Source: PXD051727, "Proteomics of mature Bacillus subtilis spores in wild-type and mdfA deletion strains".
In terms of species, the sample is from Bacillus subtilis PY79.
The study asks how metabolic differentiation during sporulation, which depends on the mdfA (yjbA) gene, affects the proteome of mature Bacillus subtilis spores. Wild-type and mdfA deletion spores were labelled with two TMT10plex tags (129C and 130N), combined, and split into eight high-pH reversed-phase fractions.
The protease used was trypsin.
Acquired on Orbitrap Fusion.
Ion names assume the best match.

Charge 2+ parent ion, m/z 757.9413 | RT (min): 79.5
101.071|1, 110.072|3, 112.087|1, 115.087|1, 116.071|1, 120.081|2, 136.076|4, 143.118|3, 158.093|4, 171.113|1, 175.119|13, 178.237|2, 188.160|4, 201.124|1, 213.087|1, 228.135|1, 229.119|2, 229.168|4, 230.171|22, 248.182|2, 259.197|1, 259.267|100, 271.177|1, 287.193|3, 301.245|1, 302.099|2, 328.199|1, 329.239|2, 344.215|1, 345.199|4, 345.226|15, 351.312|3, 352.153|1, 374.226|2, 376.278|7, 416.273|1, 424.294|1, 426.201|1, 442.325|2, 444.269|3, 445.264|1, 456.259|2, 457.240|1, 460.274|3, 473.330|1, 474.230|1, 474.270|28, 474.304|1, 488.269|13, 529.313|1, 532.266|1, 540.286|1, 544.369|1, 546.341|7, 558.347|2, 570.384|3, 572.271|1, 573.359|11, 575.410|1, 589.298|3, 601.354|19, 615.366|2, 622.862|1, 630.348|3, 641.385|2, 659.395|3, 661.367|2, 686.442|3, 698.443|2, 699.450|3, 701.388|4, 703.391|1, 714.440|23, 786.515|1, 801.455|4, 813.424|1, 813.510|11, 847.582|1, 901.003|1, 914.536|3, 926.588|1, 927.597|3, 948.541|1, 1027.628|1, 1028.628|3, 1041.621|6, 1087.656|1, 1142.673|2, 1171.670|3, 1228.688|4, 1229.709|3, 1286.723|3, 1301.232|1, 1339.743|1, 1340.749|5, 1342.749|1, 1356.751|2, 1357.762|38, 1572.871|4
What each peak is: immonium R-NH3 (112.087); y1-NH3 (158.093); y1 (175.119); tag ion (230.171); a1 (259.197); y2-NH3 (271.177); b1 (287.193); DEG internal (302.099); y3-NH3 (328.199); y3 (345.226); b2 (374.226); y4-H2O (456.259); y4-NH3 (457.240); a3 (460.274); y4 (474.270); b3 (488.269); y5-NH3 (572.271); a4 (573.359); y5 (589.298); b4 (601.354); a5 (686.442); b5 (714.440); y7 (801.455); b6 (813.510); y8 (914.536); b7 (926.588); y9 (1027.628); b8 (1041.621); y11 (1228.688)
Interpretation: (+229.16)-GSNLLVLDEGIR (99%)
Elemental formula: C63[13C]4H116N17[15N]O21; Mass error: +0.9 ppm; Matched intensity: 42%; Bonds covered: 10 of 11; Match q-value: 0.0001; Source protein: UDP-N-acetylenolpyruvoylglucosamine reductase (murB, P18579); Organism: Bacillus subtilis; Stretches of unproven order: G10-I11